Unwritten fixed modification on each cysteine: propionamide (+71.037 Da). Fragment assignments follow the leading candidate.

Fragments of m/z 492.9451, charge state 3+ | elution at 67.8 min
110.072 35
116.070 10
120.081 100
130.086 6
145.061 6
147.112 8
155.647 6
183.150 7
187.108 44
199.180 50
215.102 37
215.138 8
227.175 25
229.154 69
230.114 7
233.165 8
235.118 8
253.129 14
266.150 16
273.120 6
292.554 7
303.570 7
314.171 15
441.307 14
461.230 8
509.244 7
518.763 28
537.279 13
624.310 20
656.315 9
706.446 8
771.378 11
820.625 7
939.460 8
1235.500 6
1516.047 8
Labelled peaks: 116.070 y1, 253.129 y2, 537.279 y5, 624.310 y6, 771.378 y7, 939.460 y9, 518.763 y10^2, 227.175 b2, 441.307 b4, 706.446 b7, 235.118 y2-H2O, 461.230 y9-H2O^2, 199.180 a2, 145.061 internal SG, 215.138 internal LT, 266.150 internal PPA, 273.120 internal SGQ, 110.072 imm. H, 120.081 imm. F
Best match: LILTPPAFSGQVHP
ID confidence: very high, 99%
Theoretical neutral mass: 1475.8136 Da; Precursor error: -0.1 ppm; Share of listed intensity explained: 60%; Bond coverage: 8 of 13; Protein: Glycine N-acyltransferase-like protein (GLYATL3, E1BI09); Organism: Bos taurus; Precursor neutral mass: 1475.813 Da; Order taken from the database: L3-T4, P6-A7, G10-V12

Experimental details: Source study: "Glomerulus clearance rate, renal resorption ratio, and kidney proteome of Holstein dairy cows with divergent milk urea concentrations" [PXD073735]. Source organism: Bos taurus. Sample details: strain: German Holstein; material: kidney cortex and medulla; medium: total mixed ration, 15% crude protein. Cleaved with trypsin. Run on Q Exactive HF.